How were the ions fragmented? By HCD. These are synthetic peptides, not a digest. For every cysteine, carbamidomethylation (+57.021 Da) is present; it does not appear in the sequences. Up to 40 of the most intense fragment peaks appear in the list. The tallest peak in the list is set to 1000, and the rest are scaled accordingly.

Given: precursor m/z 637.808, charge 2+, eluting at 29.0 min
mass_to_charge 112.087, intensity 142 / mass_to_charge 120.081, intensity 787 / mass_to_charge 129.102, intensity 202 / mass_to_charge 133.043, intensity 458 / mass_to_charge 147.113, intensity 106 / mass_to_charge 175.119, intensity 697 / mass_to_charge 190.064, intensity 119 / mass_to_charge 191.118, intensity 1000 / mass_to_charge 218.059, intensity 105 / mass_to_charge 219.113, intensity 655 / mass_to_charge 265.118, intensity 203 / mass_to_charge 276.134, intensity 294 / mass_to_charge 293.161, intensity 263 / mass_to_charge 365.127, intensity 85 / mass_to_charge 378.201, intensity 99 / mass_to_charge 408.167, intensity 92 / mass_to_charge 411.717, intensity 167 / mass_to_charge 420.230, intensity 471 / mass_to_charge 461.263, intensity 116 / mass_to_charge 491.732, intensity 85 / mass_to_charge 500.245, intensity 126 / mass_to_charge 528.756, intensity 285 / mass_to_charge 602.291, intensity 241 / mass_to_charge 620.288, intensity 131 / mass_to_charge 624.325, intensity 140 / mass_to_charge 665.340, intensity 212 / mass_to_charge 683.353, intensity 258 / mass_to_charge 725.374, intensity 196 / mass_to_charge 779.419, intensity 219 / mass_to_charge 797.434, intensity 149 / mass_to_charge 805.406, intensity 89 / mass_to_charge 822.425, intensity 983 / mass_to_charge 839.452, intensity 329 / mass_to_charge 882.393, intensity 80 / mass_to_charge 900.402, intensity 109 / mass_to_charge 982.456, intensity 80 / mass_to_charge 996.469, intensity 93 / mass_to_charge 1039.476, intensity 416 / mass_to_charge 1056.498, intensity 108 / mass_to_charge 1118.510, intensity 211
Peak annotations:
175.119	y1
839.452	y6
420.230	y6(2+)
500.245	y7(2+)
1056.498	y8
528.756	y8(2+)
602.291	y9(2+)
219.113	b2
276.134	b3
461.263	y3-NH3
624.325	y4-NH3
725.374	y5-NH3
822.425	y6-NH3
411.717	y6-NH3(2+)
982.456	y7-NH3
491.732	y7-NH3(2+)
1039.476	y8-NH3
191.118	a2
190.064	int. GC-CO
218.059	int. GC
265.118	int. TY
365.127	int. FGC
665.340	int. PTYFR
112.087	immonium R-NH3
120.081	immonium F
133.043	immonium C(cam)
Possible identities:
1. AFGCPTYFRR (firm, 99%)
Modifications: only the fixed ones
Chemical formula: C58H83N17O14S
Share of listed intensity explained: 80%
Neutral mass: 1273.601 Da
Residues the ladder does not order: P5-R9